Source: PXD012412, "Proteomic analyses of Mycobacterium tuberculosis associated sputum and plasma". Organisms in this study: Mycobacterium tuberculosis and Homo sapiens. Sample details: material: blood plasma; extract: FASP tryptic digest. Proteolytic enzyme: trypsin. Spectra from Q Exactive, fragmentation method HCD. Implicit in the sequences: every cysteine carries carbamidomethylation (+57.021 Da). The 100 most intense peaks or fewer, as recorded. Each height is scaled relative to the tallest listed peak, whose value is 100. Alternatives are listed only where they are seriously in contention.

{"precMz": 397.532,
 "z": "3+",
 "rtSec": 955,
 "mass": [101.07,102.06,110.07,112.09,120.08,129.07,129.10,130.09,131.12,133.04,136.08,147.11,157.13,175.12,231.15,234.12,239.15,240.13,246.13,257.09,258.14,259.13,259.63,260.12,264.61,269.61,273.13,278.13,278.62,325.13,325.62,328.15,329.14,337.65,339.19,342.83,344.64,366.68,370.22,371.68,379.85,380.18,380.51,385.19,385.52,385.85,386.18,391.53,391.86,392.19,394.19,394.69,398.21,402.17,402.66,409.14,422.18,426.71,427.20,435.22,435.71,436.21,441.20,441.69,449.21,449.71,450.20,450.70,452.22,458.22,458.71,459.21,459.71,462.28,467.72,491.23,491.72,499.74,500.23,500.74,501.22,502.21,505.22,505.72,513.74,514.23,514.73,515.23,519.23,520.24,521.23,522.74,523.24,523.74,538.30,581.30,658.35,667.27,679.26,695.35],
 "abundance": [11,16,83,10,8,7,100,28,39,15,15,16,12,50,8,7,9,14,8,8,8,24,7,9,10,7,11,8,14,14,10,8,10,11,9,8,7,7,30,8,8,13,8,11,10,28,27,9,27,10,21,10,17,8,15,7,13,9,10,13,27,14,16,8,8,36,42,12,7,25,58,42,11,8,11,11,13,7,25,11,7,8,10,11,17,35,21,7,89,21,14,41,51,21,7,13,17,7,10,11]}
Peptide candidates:
- QKLHELQEK with a calcium ion in place of two protons (+37.947 Da); the site is not settled - 90%
From protein: Apolipoprotein A-I (APOA1, P02647)
Fragment annotation:
* 129.10 = y1-H2O
* 110.07 = imm. H
* 458.71 = y7-H2O++
* 522.74 = b8++
* 449.71 = b7-NH3++
* 514.23 = b8-NH3++
* 130.09 = y1-NH3
* 391.86 = prec-NH3+++
* 458.22 = b7++
* 259.13 = y2-NH3
* 514.73 = b8-NH3++ M+1
* 394.19 = b6++
* 513.74 = b8-H2O++
* 147.11 = y1
* 102.06 = imm. E
* 402.66 = y6-NH3++
* 240.13 = b2-NH3
* 337.65 = b5++
* 385.19 = b6-H2O++
* 467.72 = y7++
* 101.07 = a1
* 392.19 = prec-NH3+++ M+1
* 329.14 = b5-NH3++
* 391.53 = prec-H2O+++
* 239.15 = b2-H2O
* 120.08 = b2-H2O++
* 402.17 = y6-H2O++
* 258.14 = y2-H2O
* 449.21 = b7-H2O++
* 667.27 = y5-NH3
* 515.23 = b8-NH3++ M+2